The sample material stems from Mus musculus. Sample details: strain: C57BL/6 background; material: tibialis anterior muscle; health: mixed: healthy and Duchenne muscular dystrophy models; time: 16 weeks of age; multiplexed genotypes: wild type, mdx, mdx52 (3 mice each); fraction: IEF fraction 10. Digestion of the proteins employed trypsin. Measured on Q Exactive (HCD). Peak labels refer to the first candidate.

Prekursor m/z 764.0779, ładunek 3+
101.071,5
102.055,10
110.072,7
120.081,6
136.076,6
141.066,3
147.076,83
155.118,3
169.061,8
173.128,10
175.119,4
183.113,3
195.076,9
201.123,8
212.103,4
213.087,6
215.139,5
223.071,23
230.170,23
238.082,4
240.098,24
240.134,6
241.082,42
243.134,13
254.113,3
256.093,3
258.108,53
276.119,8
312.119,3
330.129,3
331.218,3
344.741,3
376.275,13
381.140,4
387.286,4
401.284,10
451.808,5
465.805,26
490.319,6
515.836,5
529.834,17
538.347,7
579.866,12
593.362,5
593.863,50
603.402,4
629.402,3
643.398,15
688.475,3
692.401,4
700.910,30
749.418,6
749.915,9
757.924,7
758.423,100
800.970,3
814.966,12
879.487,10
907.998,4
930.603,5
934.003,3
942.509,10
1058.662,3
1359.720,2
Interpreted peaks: y1 (147.076); y2 (276.119); b1 (331.218); b2 (688.475); b2++ (344.741); b3++ (401.284); b4 (930.603); b4++ (465.805); b5 (1058.662); b5++ (529.834); b6++ (593.863); b7++ (643.398); b8++ (700.910); b9++ (758.423); b10++ (814.966); b11++ (879.487); b12++ (907.998); y2-H2O (258.108); b8-NH3++ (692.401); b9-H2O++ (749.418); b9-NH3++ (749.915); b13-H2O++ (942.509); internal SL-CO (173.128); internal SL-H2O (183.113); internal SL (201.123); internal LE-CO (215.139); internal LE (243.134); internal VDD (330.129); imm. Q (101.071); imm. E (102.055); whole tag (230.170)
Top hit: [+229.1629]-TK[+229.1629]LEQQVDDLEGSLEQ (prob. 0.99)
Modifications: a TMT 6/10/11-plex tag on the N-terminus and a TMT 6/10/11-plex tag on K2
Molecular formula: C92[13C]8H166N22[15N]2O36
Error: +0.6 ppm
Explained intensity: 69%
Neutral mass: 2289.212 Da
Cleavage: one end was not made by the enzyme
Order taken from the database: S13-L14